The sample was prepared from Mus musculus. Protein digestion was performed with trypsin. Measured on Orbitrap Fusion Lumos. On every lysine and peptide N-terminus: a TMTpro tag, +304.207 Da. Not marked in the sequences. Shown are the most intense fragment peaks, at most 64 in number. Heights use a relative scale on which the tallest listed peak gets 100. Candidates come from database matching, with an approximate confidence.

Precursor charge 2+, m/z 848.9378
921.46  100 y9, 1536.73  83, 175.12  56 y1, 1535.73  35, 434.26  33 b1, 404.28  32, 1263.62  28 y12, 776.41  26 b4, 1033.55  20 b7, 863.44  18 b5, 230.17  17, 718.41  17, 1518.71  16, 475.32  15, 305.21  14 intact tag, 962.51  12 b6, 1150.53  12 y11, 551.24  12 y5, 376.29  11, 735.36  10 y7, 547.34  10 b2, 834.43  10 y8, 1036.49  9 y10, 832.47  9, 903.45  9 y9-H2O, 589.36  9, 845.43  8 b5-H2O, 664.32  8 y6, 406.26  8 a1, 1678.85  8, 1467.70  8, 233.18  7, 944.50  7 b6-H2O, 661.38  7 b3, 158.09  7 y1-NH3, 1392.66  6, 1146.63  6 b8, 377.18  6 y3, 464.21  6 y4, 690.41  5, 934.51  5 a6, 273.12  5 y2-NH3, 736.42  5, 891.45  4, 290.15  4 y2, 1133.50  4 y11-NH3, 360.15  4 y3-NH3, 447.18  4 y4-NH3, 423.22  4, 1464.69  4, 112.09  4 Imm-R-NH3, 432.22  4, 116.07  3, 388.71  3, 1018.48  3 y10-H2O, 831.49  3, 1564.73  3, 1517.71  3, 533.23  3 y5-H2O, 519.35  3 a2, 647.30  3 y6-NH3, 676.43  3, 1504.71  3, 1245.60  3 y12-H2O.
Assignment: ELNDSVALSSSDR (prob. 0.99)
Mods: only the fixed ones; Elemental formula: C63[13C]7H118N18[15N]2O28; Precursor error: +0.6 ppm; Explained intensity: 60%; Bonds covered: 12 of 12; Species: Mus musculus; Residues whose order the peaks leave open: none